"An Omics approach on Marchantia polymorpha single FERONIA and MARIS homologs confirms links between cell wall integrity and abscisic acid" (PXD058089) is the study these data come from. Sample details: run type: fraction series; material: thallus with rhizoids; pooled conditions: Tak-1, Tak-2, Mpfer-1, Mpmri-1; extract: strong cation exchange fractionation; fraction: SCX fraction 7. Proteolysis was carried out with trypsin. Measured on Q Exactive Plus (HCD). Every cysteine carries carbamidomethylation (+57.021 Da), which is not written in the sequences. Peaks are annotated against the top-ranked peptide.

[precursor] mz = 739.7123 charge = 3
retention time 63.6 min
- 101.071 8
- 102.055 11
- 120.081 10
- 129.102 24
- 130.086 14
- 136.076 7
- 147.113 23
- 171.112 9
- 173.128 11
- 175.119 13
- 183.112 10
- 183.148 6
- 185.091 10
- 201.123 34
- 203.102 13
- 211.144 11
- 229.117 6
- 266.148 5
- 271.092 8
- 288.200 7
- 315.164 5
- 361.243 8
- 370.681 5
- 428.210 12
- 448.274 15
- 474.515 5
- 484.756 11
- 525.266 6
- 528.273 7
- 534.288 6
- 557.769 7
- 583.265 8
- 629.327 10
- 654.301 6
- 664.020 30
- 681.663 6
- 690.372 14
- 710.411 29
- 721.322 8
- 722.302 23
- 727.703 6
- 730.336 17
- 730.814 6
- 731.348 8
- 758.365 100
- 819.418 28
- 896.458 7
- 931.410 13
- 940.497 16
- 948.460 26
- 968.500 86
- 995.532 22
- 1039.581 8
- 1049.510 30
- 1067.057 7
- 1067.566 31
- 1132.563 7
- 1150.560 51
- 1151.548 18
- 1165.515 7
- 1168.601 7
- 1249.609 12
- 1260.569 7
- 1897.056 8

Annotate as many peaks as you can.
147.113,y1
361.243,y3
448.274,y4
690.372,y6
819.418,y7
948.460,y8
1049.510,y9
525.266,y9^2+
1150.560,y10
1249.609,y11
528.273,b4
629.327,b5
315.164,b5^2+
758.365,b6
428.210,b7^2+
968.500,b8
484.756,b8^2+
1067.566,b9
534.288,b9^2+
1168.601,b10
129.102,y1-H2O
130.086,y1-NH3
1132.563,y10-H2O
370.681,b6-H2O^2+
1039.581,a9
173.128,VT-CO internal
183.112,VT-H2O internal
183.148,PL-CO internal
185.091,TT-H2O internal
201.123,VT internal
203.102,TT internal
211.144,PL internal
101.071,Q immonium
102.055,E immonium

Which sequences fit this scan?
#1 REELTEPLVTTEENQSTIK (firm)

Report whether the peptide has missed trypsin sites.
Cleavage was missed after R1, for a total of 1.

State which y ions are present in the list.
y1, y3, y4, y6, y7, y8, y9, y10 and y11.